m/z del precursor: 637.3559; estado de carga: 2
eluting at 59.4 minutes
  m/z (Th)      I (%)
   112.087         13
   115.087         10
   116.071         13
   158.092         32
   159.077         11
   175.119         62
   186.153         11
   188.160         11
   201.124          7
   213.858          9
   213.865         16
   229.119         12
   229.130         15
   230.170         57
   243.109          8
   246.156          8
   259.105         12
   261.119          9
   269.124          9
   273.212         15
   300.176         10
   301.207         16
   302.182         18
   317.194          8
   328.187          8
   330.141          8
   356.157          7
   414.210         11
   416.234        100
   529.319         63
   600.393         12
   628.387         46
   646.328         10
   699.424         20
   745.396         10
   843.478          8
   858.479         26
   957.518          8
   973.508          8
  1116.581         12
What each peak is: 175.119 y1, 246.156 y2, 317.194 y3, 646.328 y7, 745.396 y8, 858.479 y9, 973.508 y10, 301.207 b1, 416.234 b2, 529.319 b3, 628.387 b4, 699.424 b5, 843.478 b7, 957.518 b8, 158.092 y1-NH3, 229.130 y2-NH3, 414.210 y4-NH3, 273.212 a1, 600.393 a4, 159.077 AS internal, 201.124 DL-CO internal, 229.119 DL internal, 243.109 GNA internal, 259.105 SGN internal, 328.187 DLV internal, 330.141 ASGN internal, 112.087 imm R-NH3, 230.170 intact tag
Candidate: (tmt)-ADLVASGNAAR [secure]
Modifications: a TMT 6/10/11-plex tag on the N-terminus
Monoisotopic mass: 1272.6989 Da
Error: -1.3 ppm
Backbone bonds with an ion: 9 of 10
Species: Drosophila melanogaster
Stretches of unproven order: S6-G7

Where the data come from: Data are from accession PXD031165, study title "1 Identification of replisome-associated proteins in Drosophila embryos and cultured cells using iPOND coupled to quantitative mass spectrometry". Sample origin: Drosophila melanogaster. The sample: material: whole embryos; time: 3-5 h after egg laying (post-MZT); extract: iPOND streptavidin pull-down of EdU-labelled nascent chromatin; multiplexed conditions: EdU pulse and thymidine chase replicates. The peptides come from proteins digested with trypsin. Fragmentation was done with HCD.